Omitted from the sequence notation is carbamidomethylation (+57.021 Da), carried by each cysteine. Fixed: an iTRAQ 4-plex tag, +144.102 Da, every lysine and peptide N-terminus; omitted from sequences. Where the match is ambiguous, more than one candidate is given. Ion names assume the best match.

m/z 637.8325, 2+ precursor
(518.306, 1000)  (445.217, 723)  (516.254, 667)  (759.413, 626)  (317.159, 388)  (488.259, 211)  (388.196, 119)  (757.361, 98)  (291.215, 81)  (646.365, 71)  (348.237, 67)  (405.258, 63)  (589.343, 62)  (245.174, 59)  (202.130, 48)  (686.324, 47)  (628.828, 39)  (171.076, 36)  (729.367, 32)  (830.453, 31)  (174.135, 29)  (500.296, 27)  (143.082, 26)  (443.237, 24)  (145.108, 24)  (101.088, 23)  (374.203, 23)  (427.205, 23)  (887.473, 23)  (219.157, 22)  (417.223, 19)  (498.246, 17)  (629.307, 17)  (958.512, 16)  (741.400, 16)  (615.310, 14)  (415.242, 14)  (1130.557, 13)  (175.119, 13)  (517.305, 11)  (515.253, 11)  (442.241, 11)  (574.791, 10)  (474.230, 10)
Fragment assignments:
| m/z | ion |
|---|---|
| 291.215 | y(1) +K |
| 348.237 | y(2) +G |
| 405.258 | y(3) +G |
| 518.306 | y(4) +P[+15.9949] |
| 589.343 | y(5) +A |
| 646.365 | y(6) +G |
| 759.413 | y(7) +P[+15.9949] |
| 830.453 | y(8) +A |
| 887.473 | y(9) +G |
| 958.512 | y(10) +A |
| 202.130 | b(1) +G |
| 317.159 | b(2) +D |
| 388.196 | b(3) +A |
| 445.217 | b(4) +G |
| 516.254 | b(5) +A |
| 629.307 | b(6) +P[+15.9949] |
| 686.324 | b(7) +G |
| 757.361 | b(8) +A |
| 500.296 | y(4)-H2O |
| 427.205 | b(4)-H2O |
| 498.246 | b(5)-H2O |
| 174.135 | a(1) |
| 417.223 | a(4) |
| 488.259 | a(5) |
| 729.367 | a(8) |
| 628.828 | precursor-H2O++ |
| 143.082 | internal P[+15.9949]G-CO |
| 171.076 | internal P[+15.9949]G |
| 145.108 | cleaved tag |
Proposed peptides:
* GDAGAP[+15.9949]GAP[+15.9949]GGK (probable)
Modifications: oxidation on P6 and oxidation on P9
Precursor error: -0.1 ppm
Protein's organism: Homo sapiens
Precursor neutral mass: 1273.650 Da
Residues whose order the peaks leave open: none

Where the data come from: Species of origin: Homo sapiens. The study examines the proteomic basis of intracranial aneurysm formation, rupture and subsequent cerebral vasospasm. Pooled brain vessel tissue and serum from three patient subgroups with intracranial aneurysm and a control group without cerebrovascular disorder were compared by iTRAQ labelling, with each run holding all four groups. The sample: material: brain vessel tissue; groups in itraq mix: control and three intracranial aneurysm subgroups (pooled). Proteolysis was carried out with trypsin. Acquisition details: instrument LTQ Orbitrap, fragmentation HCD.